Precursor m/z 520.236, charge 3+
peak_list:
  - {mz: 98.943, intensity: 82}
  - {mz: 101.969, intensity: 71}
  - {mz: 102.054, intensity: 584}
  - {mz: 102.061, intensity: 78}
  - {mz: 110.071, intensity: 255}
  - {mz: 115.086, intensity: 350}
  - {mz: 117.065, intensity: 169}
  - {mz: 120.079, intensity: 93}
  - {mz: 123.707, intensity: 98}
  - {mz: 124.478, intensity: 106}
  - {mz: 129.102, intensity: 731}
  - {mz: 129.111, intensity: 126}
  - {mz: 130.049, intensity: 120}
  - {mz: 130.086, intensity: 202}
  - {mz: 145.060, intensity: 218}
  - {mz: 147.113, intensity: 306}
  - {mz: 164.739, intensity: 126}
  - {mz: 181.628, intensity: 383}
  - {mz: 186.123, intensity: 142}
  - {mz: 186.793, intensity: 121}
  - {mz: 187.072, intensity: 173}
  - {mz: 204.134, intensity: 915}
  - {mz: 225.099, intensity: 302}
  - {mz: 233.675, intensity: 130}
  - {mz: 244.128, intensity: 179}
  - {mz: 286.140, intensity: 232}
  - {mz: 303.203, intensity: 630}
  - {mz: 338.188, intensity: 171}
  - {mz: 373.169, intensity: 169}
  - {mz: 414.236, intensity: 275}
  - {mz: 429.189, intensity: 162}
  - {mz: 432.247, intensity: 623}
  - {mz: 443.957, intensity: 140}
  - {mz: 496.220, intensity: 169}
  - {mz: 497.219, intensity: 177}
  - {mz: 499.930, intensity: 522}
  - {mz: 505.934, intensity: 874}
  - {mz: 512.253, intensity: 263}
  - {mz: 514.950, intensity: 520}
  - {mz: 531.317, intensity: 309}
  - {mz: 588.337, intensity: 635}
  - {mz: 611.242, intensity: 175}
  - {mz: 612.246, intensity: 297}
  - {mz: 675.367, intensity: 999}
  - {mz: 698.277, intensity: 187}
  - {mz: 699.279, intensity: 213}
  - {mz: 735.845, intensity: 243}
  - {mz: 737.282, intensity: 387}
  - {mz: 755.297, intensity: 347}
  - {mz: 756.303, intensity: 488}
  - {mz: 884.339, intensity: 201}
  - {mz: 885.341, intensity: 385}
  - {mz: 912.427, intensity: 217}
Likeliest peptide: AASHEDSGESGVEVGK (confident, 99%)
Mods: none
Chemical formula: C62H99N19O28
Monoisotopic mass: 1557.6907 Da
Bond coverage: 11 of 15
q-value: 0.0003
Measured neutral mass: 1557.686 Da
Order taken from the database: A1-E5
Fragment annotation:
147.113	y1
204.134	y2
303.203	y3
432.247	y4
531.317	y5
588.337	y6
675.367	y7
338.188	y7 2+
496.220	b5
611.242	b6
698.277	b7
755.297	b8
884.339	b9
129.102	y1-H2O
130.086	y1-NH3
186.123	y2-H2O
414.236	y4-H2O
737.282	b8-H2O
115.086	a2
117.065	internal-SG-CO
145.060	internal-SG
187.072	internal-GE
225.099	internal-SH
244.128	internal-SGV
286.140	internal-GVE
102.054	imm(E)
110.071	imm(H)

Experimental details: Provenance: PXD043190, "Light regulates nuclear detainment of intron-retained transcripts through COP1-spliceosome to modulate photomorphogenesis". The sample material stems from Arabidopsis thaliana. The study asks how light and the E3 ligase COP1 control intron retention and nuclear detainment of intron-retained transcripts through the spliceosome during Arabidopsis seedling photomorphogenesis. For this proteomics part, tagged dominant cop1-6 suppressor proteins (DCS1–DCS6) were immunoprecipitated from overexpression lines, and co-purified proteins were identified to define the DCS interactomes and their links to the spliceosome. Sample details: genotype: DCS2 overexpression (YFP tag); treatment: immunoprecipitation bait DCS2 (YFP tag). The protein sample was treated with trypsin for digestion. Acquired on Orbitrap Fusion with HCD.